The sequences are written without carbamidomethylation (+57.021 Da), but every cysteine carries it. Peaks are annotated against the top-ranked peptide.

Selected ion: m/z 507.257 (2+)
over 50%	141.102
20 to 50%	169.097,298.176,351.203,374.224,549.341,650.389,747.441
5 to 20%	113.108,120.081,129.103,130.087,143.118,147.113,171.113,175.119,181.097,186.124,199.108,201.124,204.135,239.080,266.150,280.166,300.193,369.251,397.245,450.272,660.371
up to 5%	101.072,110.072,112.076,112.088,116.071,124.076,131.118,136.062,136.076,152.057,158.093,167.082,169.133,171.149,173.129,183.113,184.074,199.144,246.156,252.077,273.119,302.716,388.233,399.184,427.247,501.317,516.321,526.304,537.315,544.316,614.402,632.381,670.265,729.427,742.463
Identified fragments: 147.11 [y1 +K] | 204.14 [y2 +G] | 351.20 [y3 +F] | 450.27 [y4 +V] | 549.34 [y5 +V] | 650.39 [y6 +T] | 747.44 [y7 +P] | 374.22 [y7++] | 129.10 [y1-H2O] | 130.09 [y1-NH3] | 186.12 [y2-H2O] | 632.38 [y6-H2O] | 729.43 [y7-H2O] | 169.10 [b2-H3PO4] | 266.15 [b3-H3PO4] | 239.08 [a2] | 171.11 [int(PT-CO)] | 171.15 [int(VV-CO)] | 173.13 [int(TV-CO)] | 181.10 [int(PT-H2O)] | 183.11 [int(TV-H2O)] | 199.11 [int(PT)] | 199.14 [int(VV)] | 201.12 [int(TV)] | 280.17 [int(VPT-H2O)] | 298.18 [int(VPT)] | 300.19 [int(TVV)] | 397.25 [int(VPTV)] | 544.32 [int(PTVVF)] | 120.08 [imm(F)]
Assignment: S[+79.9663]VPTVVFGK - 99%
PTMs: phosphorylation on S1; Calculated monoisotopic mass: 1012.4994 Da; Cleavages seen: 7 of 8; Protein: Chromatin modification-related protein eaf-1 (eaf-1, Q7SBU6); Position in protein: 620-628; Observed mass: 1012.499 Da

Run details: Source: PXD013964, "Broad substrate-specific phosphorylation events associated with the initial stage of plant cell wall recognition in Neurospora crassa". Source species: Neurospora crassa. Sample details: strain: FGSC 2489; genotype: wild type; medium: Vogel's salts, pre-grown on 2% sucrose; treatment: D-xylose; dose: 2 mM; time: 2 minute; extract: IMAC phosphopeptide enrichment. Enzyme: trypsin. Measured on Q Exactive.